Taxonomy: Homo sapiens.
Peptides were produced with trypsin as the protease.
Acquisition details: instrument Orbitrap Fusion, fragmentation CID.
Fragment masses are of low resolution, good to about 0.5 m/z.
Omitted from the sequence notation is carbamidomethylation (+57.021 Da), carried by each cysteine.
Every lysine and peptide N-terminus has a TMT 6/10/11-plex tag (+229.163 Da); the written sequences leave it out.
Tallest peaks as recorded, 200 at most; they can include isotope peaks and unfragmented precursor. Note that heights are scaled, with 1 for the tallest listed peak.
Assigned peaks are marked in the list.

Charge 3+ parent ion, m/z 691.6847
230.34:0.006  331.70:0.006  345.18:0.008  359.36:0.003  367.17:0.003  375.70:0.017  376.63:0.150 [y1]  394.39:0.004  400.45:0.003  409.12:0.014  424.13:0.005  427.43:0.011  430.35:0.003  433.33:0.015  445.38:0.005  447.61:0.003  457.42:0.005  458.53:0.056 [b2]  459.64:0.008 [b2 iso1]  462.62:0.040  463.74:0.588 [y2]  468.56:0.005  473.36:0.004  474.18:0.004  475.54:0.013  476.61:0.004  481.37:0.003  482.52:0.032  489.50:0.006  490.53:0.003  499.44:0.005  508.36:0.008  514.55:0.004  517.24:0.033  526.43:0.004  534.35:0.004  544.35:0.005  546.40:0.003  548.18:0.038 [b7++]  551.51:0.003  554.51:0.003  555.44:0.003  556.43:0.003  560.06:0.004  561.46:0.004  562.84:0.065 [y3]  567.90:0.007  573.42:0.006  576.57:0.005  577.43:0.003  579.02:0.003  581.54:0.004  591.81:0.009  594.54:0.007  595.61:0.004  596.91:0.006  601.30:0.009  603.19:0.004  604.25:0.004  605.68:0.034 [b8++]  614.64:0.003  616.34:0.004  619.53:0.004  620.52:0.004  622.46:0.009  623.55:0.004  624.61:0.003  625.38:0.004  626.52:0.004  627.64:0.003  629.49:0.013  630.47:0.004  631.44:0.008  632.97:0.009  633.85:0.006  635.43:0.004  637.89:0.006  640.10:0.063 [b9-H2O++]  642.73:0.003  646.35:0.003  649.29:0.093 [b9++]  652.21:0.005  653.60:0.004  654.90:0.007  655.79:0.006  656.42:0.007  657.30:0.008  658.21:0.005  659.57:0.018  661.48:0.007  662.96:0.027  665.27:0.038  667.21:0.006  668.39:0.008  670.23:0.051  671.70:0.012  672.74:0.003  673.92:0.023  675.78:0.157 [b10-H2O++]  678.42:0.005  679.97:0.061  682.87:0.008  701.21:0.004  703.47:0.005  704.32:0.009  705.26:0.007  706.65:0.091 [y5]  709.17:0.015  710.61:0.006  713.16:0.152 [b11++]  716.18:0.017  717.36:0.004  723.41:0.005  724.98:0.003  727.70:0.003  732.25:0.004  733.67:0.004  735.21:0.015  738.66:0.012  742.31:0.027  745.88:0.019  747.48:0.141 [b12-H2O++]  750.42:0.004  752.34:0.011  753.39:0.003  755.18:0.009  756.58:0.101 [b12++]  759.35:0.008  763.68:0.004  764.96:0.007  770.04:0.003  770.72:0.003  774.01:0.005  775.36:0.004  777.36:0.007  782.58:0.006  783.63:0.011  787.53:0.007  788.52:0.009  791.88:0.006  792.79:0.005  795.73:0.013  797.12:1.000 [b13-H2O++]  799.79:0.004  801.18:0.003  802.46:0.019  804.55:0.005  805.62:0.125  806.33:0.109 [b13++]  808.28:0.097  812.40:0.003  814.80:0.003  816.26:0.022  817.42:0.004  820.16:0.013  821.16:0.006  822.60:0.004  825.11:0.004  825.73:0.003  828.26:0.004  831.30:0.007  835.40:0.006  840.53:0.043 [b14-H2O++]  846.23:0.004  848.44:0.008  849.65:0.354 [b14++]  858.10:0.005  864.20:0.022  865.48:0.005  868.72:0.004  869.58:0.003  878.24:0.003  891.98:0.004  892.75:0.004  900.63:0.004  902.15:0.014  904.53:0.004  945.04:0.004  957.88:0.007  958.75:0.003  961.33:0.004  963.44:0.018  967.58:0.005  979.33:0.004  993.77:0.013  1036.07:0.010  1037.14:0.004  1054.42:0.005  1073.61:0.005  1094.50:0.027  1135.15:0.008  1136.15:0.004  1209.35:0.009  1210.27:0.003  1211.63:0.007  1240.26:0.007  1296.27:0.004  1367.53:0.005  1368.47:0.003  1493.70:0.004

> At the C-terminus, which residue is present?
Lysine (K)

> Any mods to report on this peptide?
Yes. Present: oxidation on M5.

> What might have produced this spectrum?
- DIPNM(+15.99)FMDSAGSVSK: firm, 98%

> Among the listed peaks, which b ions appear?
b2, b7, b8, b9, b11, b12, b13 and b14.

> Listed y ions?
y1, y2, y3 and y5.